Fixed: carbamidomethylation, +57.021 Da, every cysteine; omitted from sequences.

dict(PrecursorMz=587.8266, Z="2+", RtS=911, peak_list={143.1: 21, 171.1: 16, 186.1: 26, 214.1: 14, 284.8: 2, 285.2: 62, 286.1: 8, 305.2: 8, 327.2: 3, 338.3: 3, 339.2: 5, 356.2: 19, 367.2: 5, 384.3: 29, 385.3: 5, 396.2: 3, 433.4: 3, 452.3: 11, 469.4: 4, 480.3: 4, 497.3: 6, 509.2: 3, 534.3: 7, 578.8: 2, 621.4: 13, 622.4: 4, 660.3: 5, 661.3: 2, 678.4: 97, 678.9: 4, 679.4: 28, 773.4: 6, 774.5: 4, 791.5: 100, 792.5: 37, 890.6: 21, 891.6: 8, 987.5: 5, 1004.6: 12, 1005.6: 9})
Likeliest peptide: GINVLGSTQGTK (prob. 99%)
Modifications: none
Monoisotopic mass: 1173.6354 Da
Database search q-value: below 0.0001
From protein: Alcohol dehydrogenase zinc-binding domain protein (Nmar_1622, A9A640)
Residues: 296-307
Taxon: Nitrosopumilus maritimus
Residues whose order the peaks leave open: G1-I2, G10-K12
Peak annotations:
305.2  y(3) +GTK
433.4  y(4) +Q
534.3  y(5) +T
621.4  y(6) +S
678.4  y(7) +G
791.5  y(8) +L
396.2  y(8)^2+
890.6  y(9) +V
1004.6  y(10) +N
171.1  b(2) +GI
285.2  b(3) +N
384.3  b(4) +V
497.3  b(5) +L
660.3  y(7)-18
773.4  y(8)-18
987.5  y(10)-17
367.2  b(4)-17
480.3  b(5)-17
143.1  a(2)
356.2  a(4)
469.4  a(5)
578.8  parent-18^2+
385.3  b(4) isotope
622.4  y(6) isotope
792.5  y(8) isotope
891.6  y(9) isotope
1005.6  y(10) isotope

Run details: Material from Nitrosopumilus maritimus SCM1 was analysed. Protease for the digest: trypsin. Instrument used: Orbitrap Fusion. Low-resolution MS/MS; allow 0.5 m/z on fragment masses.